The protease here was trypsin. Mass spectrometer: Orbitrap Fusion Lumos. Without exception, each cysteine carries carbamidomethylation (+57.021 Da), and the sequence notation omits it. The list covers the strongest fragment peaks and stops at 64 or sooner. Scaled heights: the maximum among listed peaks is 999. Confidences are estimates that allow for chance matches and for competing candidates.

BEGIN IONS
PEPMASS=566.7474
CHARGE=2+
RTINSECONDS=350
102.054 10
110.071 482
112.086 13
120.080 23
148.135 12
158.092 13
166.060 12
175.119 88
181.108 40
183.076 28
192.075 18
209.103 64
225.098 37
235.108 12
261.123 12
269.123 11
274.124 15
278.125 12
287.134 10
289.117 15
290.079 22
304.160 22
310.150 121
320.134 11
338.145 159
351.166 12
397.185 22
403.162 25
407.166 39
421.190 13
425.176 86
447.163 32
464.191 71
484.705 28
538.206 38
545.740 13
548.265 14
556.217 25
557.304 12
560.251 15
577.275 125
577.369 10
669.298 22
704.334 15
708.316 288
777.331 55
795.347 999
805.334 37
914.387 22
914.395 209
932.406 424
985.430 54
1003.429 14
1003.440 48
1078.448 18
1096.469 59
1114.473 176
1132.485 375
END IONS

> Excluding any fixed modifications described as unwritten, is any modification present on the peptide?
Yes, as follows: acetylation on the N-terminus.

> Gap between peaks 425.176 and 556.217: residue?
That is a gap of 131.041, so it matches methionine (M) (residue mass 131.040).

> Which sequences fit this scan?
[Acetyl]-SAHSMLCER, 99%

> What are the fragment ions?
  102.054 a1
  110.071 imm H
  112.086 imm R-NH3
  158.092 y1-NH3
  175.119 y1
  181.108 internal AH-CO
  183.076 b2-H2O
  209.103 internal AH
  225.098 internal HS
  274.124 internal LC
  287.134 y2-NH3
  290.079 internal CE
  304.160 y2
  310.150 a3
  320.134 b3-H2O
  338.145 b3
  397.185 a4
  403.162 internal LCE
  407.166 b4-H2O
  425.176 b4
  447.163 y3-NH3
  464.191 y3
  538.206 b5-H2O
  556.217 b5
  560.251 y4-NH3
  577.275 y4
  669.298 b6
  708.316 y5
  777.331 y6-H2O
  795.347 y6
  914.395 y7-H2O
  932.406 y7
  985.430 y8-H2O
  1003.440 y8
  1132.485 parent

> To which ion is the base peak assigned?
The peak at m/z 795.347 is the ion y6, which here means the last 6 residues (SMLCER), charge 1+.